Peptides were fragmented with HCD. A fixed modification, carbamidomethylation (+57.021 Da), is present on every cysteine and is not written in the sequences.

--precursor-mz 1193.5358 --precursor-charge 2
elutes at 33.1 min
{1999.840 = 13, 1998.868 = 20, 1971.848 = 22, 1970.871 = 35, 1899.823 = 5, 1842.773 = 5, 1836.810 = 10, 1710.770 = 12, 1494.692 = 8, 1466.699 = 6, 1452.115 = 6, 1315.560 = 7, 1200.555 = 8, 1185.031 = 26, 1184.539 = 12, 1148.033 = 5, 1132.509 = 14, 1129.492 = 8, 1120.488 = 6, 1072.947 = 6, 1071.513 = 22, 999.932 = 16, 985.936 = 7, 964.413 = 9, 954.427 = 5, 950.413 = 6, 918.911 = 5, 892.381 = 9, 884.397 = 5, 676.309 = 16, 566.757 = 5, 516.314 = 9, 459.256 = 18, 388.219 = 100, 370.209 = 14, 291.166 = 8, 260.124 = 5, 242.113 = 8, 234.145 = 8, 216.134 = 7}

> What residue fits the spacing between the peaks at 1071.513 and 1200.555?
The observed gap, 129.042, agrees with the residue mass of glutamate (E), 129.043.

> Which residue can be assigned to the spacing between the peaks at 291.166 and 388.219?
The distance between the peaks is 97.053, which fits the residue mass of proline (P), 97.053.

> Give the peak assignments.
  234.15 y2 +SK
  291.17 y3 +G
  388.22 y4 +P
  459.26 y5 +A
  676.31 y7 +GC
  892.38 y9 +SE
  1315.56 y12 +EFF
  1072.95 y18 2+
  1129.49 y19 2+ +I
  1071.51 b8
  1200.56 b9 +E
  1494.69 b11 +FF
  1710.77 b13 +SE
  884.40 b14 2+ +G
  964.41 b15 2+ +C
  1998.87 b16 +A
  999.93 b16 2+
  1120.49 b19 2+ +PGS
  216.13 y2-H2O
  370.21 y4-H2O
  1466.70 a11
  1970.87 a16
  1184.54 p-H2O 2+
  1185.03 p-NH3 2+
  242.11 int PGS

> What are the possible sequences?
KINHCRFDEFFSEGCAPGSK (0.99)

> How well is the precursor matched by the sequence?
Computed m/z 1193.5388, giving -2.5 ppm error.

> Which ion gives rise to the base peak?
m/z 388.219 is assigned as y4, that is, the last 4 residues (PGSK), charge 1+.